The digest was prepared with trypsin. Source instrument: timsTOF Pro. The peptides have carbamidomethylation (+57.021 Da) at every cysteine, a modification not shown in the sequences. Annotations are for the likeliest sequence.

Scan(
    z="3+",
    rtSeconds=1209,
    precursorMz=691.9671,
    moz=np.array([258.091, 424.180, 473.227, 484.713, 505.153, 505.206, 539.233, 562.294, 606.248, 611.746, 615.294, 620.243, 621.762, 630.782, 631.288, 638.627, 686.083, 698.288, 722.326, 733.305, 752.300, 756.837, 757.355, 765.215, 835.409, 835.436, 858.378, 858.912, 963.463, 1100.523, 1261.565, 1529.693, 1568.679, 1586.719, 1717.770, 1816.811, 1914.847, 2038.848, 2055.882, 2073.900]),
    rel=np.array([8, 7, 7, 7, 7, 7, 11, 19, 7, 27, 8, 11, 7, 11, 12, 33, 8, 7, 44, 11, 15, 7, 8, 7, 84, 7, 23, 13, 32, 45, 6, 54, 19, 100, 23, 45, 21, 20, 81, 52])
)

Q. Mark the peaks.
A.
ion	m/z
y5	562.294
y6 +C	722.326
y7 +L	835.409
y8 +Q	963.463
y9 +H	1100.523
y10(2+) +C	630.782
y13 +PTA	1529.693
y14 +G	1586.719
y15(2+) +E	858.378
y16 +T	1816.811
y17(3+) +P	638.627
b2 +CP	258.091
b11(2+)	620.243
y8-H2O(2+)	473.227
y13-NH3(2+)	756.837
p	2073.900
y10(2+)+i	631.288

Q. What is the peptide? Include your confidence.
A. CPTEGPTACHQLCTASQR (confidence 99%)